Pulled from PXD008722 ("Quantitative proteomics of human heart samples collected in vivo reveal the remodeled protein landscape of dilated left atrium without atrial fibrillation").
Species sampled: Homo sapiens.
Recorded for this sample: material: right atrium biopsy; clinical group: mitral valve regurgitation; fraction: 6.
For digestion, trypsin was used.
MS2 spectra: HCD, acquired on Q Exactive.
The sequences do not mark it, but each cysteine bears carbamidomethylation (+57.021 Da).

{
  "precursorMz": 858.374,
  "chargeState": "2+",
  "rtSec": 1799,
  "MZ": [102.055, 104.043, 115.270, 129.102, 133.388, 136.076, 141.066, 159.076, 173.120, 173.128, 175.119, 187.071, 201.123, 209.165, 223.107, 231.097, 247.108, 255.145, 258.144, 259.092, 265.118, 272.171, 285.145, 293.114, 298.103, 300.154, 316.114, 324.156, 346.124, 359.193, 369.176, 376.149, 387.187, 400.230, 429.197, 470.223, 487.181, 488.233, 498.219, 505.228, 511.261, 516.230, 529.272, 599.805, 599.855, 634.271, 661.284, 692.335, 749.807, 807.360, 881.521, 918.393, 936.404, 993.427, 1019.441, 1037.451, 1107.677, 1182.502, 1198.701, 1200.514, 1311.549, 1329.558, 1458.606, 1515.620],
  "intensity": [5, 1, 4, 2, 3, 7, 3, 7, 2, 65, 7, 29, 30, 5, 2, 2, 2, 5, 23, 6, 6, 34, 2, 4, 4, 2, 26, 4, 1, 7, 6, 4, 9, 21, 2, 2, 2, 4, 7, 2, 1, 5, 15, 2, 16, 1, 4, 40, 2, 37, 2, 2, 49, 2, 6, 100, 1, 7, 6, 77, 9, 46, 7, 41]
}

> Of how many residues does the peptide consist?
Its length is 14 residues.

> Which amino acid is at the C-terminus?
That is arginine (R).

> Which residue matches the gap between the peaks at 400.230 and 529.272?
The two peaks differ by 129.042; this matches glutamate (E), residue mass 129.043.

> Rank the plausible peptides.
SLGEEYTEDYEQPR
Match probability: 0.99
Alternatives: none found

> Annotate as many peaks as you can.
102.055 Imm-E
136.076 Imm-Y
159.076 internal GE-CO
173.128 a2+
175.119 y1+
187.071 internal GE
201.123 b2+
231.097 internal TE
247.108 internal YT-H2O
255.145 y2-NH3+
258.144 b3+
259.092 internal EE
265.118 internal YT
272.171 y2+
293.114 internal EY
298.103 internal GEE-H2O
300.154 internal LGE
316.114 internal GEE
346.124 internal TED
359.193 a4+
369.176 b4-H2O+
387.187 b4+
400.230 y3+
429.197 internal LGEE
488.233 a5+
498.219 b5-H2O+
511.261 y4-H2O+
516.230 b5+
529.272 y4+
661.284 b6-H2O+
692.335 y5+
749.807 y12-NH3++
807.360 y6+
918.393 y7-H2O+
936.404 y7+
1019.441 y8-H2O+
1037.451 y8+
1182.502 y9-H2O+
1200.514 y9+
1311.549 y10-H2O+
1329.558 y10+
1458.606 y11+
1515.620 y12+

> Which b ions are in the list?
b2, b3, b4 and b5.

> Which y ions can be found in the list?
y1, y2, y3, y4, y5, y6, y7, y8, y9, y10, y11 and y12.